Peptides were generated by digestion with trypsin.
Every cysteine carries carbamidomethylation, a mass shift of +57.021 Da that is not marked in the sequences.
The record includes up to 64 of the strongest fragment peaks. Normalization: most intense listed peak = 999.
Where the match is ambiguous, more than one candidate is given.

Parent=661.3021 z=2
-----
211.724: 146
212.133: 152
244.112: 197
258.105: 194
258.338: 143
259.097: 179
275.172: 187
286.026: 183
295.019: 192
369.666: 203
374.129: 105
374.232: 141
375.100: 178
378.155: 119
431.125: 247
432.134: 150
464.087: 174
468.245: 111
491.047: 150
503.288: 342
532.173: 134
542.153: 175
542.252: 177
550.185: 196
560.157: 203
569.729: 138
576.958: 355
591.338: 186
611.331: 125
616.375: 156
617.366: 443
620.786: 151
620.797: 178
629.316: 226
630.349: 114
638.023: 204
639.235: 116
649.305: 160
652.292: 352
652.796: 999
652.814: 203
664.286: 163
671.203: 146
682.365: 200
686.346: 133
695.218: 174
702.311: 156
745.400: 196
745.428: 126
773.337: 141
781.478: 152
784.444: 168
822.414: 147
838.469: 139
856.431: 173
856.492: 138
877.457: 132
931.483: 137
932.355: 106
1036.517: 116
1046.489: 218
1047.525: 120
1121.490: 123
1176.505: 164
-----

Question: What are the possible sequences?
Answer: QM(ox)DGEEIEVQK
Match probability: 0.99
Alternatives: -

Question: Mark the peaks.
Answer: 275.172 [y2], 374.232 [y3], 431.125 [b4-NH3], 503.288 [y4], 560.157 [b5-NH3], 616.375 [y5], 652.292 [precursor-H2O^2], 652.796 [precursor-NH3^2], 745.400 [y6], 856.431 [y7-H2O], 931.483 [y8], 1046.489 [y9], 1176.505 [y10-NH3]

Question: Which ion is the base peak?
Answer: The ion precursor-NH3^2 gives the peak at m/z 652.796; it corresponds to the whole peptide after loss of ammonia.